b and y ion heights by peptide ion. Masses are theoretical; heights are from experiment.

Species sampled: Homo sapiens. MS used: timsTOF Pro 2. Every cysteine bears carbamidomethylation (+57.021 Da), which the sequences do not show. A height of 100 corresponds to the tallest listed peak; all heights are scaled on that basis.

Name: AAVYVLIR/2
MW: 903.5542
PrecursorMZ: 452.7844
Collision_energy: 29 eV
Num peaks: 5
405.213 91 b4
500.355 87 y4
663.419 100 y5
762.487 45 y6
833.524 72 y7

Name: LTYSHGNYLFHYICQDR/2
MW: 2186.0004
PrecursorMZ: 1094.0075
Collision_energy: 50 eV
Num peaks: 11
578.235 76 y4
659.315 52 b6
691.319 92 y5
773.358 78 b7
854.383 88 y6
936.421 71 b8
991.441 48 y7
1049.505 74 b9
1138.510 39 y8
1414.657 79 y10
1496.696 100 b12

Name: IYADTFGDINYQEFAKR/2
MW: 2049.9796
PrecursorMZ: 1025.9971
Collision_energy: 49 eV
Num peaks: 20
277.155 81 b2
303.214 100 y2
374.251 70 y3
463.219 50 b4
521.319 41 y4
564.266 61 b5
650.362 60 y5
711.335 72 b6
778.421 42 y6
883.383 71 b8
941.484 40 y7
996.467 8 b9
1055.527 75 y8
1110.510 38 b10
1168.611 27 y9
1283.638 45 y10
1340.659 69 y11
1401.632 49 b12
1487.728 48 y12
1588.775 70 y13

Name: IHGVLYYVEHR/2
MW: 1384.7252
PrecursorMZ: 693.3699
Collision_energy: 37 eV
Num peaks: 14
251.150 66 b2
308.172 65 b3
312.178 64 y2
407.240 66 b4
441.220 66 y3
520.324 44 b5
683.388 78 b6
703.352 94 y5
866.416 94 y6
945.519 48 b8
979.500 98 y7
1074.562 50 b9
1078.568 45 y8
1135.589 100 y9

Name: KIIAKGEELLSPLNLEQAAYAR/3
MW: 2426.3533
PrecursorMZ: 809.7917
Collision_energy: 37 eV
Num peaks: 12
435.258 62 b8²⁺
554.402 64 b5
591.858 100 b11²⁺
623.333 41 y11²⁺
808.395 21 y7
974.559 68 b18²⁺
982.593 44 b9
1035.522 47 y9
1095.677 45 b10
1182.709 17 b11
1245.659 35 y11
1332.691 8 y12

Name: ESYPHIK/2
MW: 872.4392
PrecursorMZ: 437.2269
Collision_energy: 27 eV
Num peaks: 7
260.197 87 y2
380.145 80 b3
397.256 76 y3
494.309 71 y4
657.372 100 y5
727.341 47 b6
744.404 56 y6

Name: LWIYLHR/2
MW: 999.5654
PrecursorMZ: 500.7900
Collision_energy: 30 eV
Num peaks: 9
300.171 41 b2
312.178 24 y2
413.255 26 b3
425.262 36 y3
576.318 11 b4
588.325 31 y4
689.402 19 b5
701.409 100 y5
887.489 39 y6

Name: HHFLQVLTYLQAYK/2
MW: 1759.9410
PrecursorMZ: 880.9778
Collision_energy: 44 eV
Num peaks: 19
275.125 45 b2
422.194 49 b3
509.272 51 y4
535.278 100 b4
622.356 51 y5
663.336 45 b5
762.405 37 b6
785.419 48 y6
875.489 55 b7
886.467 28 y7
976.536 44 b8
999.551 24 y8
1098.619 40 y9
1139.600 69 b9
1226.678 52 y10
1339.762 31 y11
1380.742 22 b11
1451.779 26 b12
1486.830 38 y12

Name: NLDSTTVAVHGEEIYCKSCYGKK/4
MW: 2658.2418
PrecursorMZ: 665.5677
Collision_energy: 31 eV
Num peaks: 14
228.134 57 b2
343.161 38 b3
677.318 100 b13²⁺
718.339 58 y11²⁺
811.371 42 y13²⁺
815.391 51 b15²⁺
870.450 26 y7
879.901 29 y14²⁺
929.435 54 y15²⁺
964.953 18 y16²⁺
1014.487 39 y17²⁺
1030.481 29 y8
1115.535 51 y19²⁺
1193.544 19 y9

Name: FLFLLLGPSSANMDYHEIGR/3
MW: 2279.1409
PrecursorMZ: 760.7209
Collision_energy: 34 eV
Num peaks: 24
261.160 26 b2
306.167 38 y5²⁺
345.224 30 y3
408.228 69 b3
474.267 26 y4
521.312 39 b4
611.326 23 y5
634.396 34 b5
738.830 52 y13²⁺
747.480 39 b6
767.341 100 y14²⁺
774.389 17 y6
804.502 39 b7
823.883 56 y15²⁺
880.425 26 y16²⁺
889.416 21 y7
936.967 17 y17²⁺
1010.501 11 y18²⁺
1020.457 16 y8
1134.500 24 y9
1205.537 21 y10
1292.569 4 y11
1379.601 21 y12
1533.675 9 y14